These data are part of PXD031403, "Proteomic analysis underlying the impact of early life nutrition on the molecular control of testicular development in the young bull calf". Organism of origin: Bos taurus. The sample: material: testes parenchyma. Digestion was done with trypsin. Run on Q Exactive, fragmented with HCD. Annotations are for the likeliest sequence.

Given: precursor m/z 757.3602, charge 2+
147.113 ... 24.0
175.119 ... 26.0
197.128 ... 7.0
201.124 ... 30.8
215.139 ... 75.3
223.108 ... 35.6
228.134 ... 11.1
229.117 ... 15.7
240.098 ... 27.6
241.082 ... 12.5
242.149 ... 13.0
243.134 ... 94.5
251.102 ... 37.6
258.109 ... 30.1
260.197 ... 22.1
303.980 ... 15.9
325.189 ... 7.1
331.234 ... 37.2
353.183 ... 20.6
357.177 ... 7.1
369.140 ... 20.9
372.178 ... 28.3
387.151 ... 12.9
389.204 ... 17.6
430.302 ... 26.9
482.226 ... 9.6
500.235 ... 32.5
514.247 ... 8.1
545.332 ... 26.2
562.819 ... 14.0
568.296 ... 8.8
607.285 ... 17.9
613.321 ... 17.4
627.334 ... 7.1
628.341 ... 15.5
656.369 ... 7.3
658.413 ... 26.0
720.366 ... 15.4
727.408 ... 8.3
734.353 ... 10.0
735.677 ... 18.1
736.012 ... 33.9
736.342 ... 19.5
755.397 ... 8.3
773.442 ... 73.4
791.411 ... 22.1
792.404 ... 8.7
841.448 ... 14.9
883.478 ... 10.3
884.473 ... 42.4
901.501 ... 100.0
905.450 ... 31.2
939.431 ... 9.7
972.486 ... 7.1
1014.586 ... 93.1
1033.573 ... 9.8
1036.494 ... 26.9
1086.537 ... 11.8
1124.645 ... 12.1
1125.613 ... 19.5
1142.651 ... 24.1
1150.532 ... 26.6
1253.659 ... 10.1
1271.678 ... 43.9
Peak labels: 175.119 (y1 +R), 607.285 (y5), 720.366 (y6 +I), 791.411 (y7 +A), 905.450 (y8 +N), 1036.494 (y9 +M), 1150.532 (y10 +N), 251.102 (b2 +SY), 656.369 (y6-CH4SO), 727.408 (y7-CH4SO), 841.448 (y8-CH4SO), 972.486 (y9-CH4SO), 1086.537 (y10-CH4SO), 223.108 (a2)
Match: SYLNMNAIM[+15.9949]DAVR 99%
Modified residues: oxidation on M9
Precursor mass error: -0.4 ppm
Explained intensity: 19%
Likely co-fragmented peptide: LEEQLQDLDVALK (2+, m/z 757.41): 147.113 (y1), 243.134 (b2), 260.197 (y2), 331.234 (y3), 372.178 (b3), 430.302 (y4), 500.235 (b4), 545.332 (y5), 613.321 (b5), 658.413 (y6), 773.442 (y7), 901.501 (y8), 1014.586 (y9), 1271.678 (y11)